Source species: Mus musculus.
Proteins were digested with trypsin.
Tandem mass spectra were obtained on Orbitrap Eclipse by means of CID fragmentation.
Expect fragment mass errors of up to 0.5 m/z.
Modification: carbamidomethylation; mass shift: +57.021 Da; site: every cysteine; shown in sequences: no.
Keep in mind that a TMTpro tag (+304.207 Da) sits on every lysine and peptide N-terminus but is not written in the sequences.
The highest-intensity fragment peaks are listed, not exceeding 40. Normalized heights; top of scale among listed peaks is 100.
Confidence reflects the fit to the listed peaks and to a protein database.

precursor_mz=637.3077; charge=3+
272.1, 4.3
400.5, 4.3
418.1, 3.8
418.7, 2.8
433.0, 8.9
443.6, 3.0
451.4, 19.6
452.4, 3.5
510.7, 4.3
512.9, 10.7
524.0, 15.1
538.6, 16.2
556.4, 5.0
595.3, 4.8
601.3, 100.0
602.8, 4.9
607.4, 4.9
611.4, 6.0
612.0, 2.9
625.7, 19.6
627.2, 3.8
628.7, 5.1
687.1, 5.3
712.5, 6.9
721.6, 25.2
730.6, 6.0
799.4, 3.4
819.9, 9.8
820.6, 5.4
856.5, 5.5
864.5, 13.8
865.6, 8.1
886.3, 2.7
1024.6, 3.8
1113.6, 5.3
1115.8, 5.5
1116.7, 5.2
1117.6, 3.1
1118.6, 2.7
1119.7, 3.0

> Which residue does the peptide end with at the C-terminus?
That is lysine (K).

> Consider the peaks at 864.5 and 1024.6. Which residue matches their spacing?
Difference 160.1, in line with cysteine (C) with carbamidomethylation (residue mass 160.0).

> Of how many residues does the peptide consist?
Its length is 12 residues.

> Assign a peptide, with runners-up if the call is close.
1) GGCEGVCSCTSK: high

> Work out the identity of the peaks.
400.5 → y4++
433.0 → b6++
451.4 → y1
452.4 → y1 M+1
512.9 → b7++
524.0 → y6++
538.6 → y2
556.4 → b8++
601.3 → y8++
687.1 → b10++
721.6 → b11-H2O++
730.6 → b11++
799.4 → y4
864.5 → b6
865.6 → b6 M+1
1024.6 → b7

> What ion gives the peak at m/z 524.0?
The peak at m/z 524.0 is assigned to y6++, which represents the last 6 residues (CSCTSK), charge 2+.